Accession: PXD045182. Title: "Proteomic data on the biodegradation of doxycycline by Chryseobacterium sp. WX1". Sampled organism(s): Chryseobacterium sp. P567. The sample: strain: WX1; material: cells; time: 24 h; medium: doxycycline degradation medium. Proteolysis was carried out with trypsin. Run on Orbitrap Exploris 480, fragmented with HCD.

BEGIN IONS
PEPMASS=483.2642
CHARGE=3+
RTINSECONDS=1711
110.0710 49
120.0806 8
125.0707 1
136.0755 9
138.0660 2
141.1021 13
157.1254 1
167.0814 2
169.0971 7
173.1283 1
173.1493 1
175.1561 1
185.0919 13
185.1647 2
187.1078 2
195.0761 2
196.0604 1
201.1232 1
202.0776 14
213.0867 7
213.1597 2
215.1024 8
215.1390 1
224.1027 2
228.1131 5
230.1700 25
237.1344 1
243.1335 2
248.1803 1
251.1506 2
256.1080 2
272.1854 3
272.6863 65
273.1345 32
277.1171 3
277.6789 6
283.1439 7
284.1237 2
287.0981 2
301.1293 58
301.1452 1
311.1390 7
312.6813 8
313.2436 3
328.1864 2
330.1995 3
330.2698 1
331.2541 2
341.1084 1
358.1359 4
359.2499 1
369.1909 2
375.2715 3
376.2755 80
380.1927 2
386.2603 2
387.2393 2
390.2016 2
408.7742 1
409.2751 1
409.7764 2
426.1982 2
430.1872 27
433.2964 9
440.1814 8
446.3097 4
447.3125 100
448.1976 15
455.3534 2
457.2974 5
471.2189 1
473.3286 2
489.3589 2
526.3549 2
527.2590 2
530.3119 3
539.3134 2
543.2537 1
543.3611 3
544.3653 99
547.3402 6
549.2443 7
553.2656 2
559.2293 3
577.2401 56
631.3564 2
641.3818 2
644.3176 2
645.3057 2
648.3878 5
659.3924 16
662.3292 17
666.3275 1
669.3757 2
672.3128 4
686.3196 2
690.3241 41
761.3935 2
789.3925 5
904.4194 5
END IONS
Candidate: HYFELVDPAK[TMT6plex]
Reliability: 99%
Next best: none close
Formula: C66[13C]4H103N14[15N]O18 | Precursor mass error: -0.2 ppm | Backbone bonds with an ion: 8 of 9 | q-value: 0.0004 | Stretches of unproven order: H1-Y2
Peak identities:
110.0710	imm. H
120.0806	imm. F
136.0755	imm. Y
141.1021	internal PA-CO
169.0971	internal PA
185.0919	internal DP-CO
185.1647	internal LV-CO
187.1078	internal VD-CO
213.0867	internal DP
213.1597	internal LV
215.1024	internal VD
215.1390	internal EL-CO
230.1700	cleaved tag
243.1335	internal EL
272.6863	y3++
273.1345	a2
277.1171	internal FE
283.1439	internal YF-CO
284.1237	internal DPA
301.1293	b2
311.1390	internal YF
328.1864	internal LVD
330.1995	y4++
359.2499	y1-NH3
376.2755	y1
390.2016	internal FEL
430.1872	b3-H2O
440.1814	internal YFE
447.3125	y2
448.1976	b3
526.3549	y3-H2O
544.3653	y3
549.2443	a4
553.2656	internal YFEL
559.2293	b4-H2O
577.2401	b4
641.3818	y4-H2O
659.3924	y4
662.3292	a5
672.3128	b5-H2O
690.3241	b5
761.3935	a6
789.3925	b6
904.4194	b7